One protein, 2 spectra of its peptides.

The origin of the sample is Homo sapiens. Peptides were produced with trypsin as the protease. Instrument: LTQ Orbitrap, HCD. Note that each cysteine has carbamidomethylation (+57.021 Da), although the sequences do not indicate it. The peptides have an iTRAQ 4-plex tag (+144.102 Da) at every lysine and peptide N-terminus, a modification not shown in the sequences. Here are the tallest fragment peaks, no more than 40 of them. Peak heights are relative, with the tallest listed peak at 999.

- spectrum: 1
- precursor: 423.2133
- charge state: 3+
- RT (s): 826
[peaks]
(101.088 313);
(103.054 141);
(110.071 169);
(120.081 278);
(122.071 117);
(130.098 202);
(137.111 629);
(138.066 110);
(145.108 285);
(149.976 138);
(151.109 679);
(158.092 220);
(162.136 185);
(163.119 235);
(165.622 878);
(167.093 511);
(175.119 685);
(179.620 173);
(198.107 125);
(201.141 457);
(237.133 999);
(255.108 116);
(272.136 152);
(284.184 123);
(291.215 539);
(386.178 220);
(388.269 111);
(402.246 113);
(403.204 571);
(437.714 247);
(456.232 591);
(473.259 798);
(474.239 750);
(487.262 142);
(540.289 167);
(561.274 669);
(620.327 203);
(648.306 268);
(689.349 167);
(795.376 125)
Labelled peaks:
175.119	y1
403.204	y3
474.239	y4
561.274	y5
648.306	y6
795.376	y7
151.109	b1^2+
179.620	b2^2+
473.259	b3
237.133	b3^2+
620.327	b4
158.092	y1-NH3
272.136	y2-NH3
386.178	y3-NH3
456.232	b3-NH3
689.349	b5-H2O
120.081	imm F
145.108	intact tag
Proposed peptide: RGDFSSANNR [99%]

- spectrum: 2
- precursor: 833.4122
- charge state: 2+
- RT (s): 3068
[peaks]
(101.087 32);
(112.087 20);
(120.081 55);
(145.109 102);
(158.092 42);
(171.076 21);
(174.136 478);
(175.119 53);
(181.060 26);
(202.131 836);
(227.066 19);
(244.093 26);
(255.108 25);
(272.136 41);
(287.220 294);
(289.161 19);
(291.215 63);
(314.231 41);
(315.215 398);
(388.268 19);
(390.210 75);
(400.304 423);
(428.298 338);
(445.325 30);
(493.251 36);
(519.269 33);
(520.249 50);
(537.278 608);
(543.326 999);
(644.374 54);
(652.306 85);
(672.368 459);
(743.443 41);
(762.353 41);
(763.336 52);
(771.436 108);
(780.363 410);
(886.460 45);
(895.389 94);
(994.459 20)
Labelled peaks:
175.119	y1
289.161	y2
390.210	y3
537.278	y4
652.306	y5
780.363	y6
895.389	y7
994.459	y8
202.131	b1
315.215	b2
428.298	b3
543.326	b4
672.368	b5
771.436	b6
886.460	b7
158.092	y1-NH3
272.136	y2-NH3
519.269	y4-H2O
520.249	y4-NH3
762.353	y6-H2O
763.336	y6-NH3
174.136	a1
287.220	a2
400.304	a3
644.374	a5
743.443	a6
244.093	internal-N[+0.9840]Q
112.087	imm R-NH3
120.081	imm F
145.109	intact tag
Proposed peptide: GLIDEVN[+0.9840]QDFTNR [99%]

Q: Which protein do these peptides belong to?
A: Fibrinogen alpha chain (FGA, P02671).

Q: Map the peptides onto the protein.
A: GLIDEVNQDFTNR (72-84), RGDFSSANNR (114-123).

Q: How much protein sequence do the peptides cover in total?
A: 23 of 866 residues; coverage 3%.